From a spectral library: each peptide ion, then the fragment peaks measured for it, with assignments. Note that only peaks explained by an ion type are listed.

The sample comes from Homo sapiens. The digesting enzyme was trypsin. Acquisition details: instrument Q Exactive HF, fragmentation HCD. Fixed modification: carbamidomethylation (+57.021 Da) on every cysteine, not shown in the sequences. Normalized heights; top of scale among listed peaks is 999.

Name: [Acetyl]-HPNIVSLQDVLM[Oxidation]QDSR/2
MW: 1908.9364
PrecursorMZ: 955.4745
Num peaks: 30
152.082 610 a1
175.119 124 y1
180.077 999 b1
184.108 67 internal-PN-CO
212.103 665 internal-PN
262.152 277 y2
325.187 686 internal-PNI
391.172 178 b3
424.255 219 internal-PNIV
476.262 113 a4
504.257 207 b4
511.288 71 internal-PNIVS
603.324 108 b5
765.356 86 y6
800.425 105 y7-CH4SO
864.426 114 y7
865.941 129 y15++
915.456 110 y8-CH4SO
979.452 101 y8
1043.513 134 y9-CH4SO
1107.508 212 y9
1156.597 106 y10-CH4SO
1220.592 141 y10
1243.630 366 y11-CH4SO
1307.628 500 y11
1342.698 243 y12-CH4SO
1406.697 307 y12
1455.778 97 y13-CH4SO
1666.875 347 y15-CH4SO
1730.874 250 y15
Confidence in the match: 0.90